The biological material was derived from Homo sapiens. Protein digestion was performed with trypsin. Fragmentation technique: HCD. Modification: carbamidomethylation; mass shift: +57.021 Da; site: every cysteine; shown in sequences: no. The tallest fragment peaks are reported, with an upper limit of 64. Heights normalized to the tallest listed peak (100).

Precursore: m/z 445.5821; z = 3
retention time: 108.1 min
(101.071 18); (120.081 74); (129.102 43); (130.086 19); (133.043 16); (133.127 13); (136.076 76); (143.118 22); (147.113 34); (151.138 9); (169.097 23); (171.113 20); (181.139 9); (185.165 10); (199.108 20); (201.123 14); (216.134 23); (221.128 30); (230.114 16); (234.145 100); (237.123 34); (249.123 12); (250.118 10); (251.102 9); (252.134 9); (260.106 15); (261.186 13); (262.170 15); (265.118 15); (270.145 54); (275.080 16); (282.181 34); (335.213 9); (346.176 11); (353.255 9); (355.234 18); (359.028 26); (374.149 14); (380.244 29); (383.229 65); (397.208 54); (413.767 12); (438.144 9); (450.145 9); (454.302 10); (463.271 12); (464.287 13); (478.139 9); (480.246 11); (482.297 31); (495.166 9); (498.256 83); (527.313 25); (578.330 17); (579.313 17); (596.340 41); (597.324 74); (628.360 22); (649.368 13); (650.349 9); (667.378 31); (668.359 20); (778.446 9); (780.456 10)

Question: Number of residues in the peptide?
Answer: Its length is 13 residues.

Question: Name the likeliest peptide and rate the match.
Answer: TPALVNAAVTYSK [very high]

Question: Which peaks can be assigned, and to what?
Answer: 129.10 = y1-H2O; 130.09 = y1-NH3; 136.08 = Y immonium; 147.11 = y1; 169.10 = internal PA; 171.11 = a2; 199.11 = b2; 201.12 = internal VT; 216.13 = y2-H2O; 234.15 = y2; 237.12 = internal TY-CO; 251.10 = internal YS; 252.13 = b3-H2O; 265.12 = internal TY; 270.15 = b3; 282.18 = internal PAL; 355.23 = a4; 383.23 = b4; 397.21 = y3; 454.30 = a5; 464.29 = b5-H2O; 480.25 = y4-H2O; 482.30 = b5; 498.26 = y4; 578.33 = b6-H2O; 579.31 = b6-NH3; 596.34 = b6; 597.32 = y5; 649.37 = b7-H2O; 650.35 = b7-NH3; 667.38 = b7; 668.36 = y6

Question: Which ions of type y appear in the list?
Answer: y1, y2, y3, y4, y5 and y6.

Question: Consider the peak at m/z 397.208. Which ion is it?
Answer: Peak m/z 397.208 -> y3: the last 3 residues (YSK), charge 1+.

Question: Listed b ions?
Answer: b2, b3, b4, b5, b6 and b7.

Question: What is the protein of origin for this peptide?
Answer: ATP synthase F(0) complex subunit g, mitochondrial (ATP5MG, O75964), residues 12 to 24.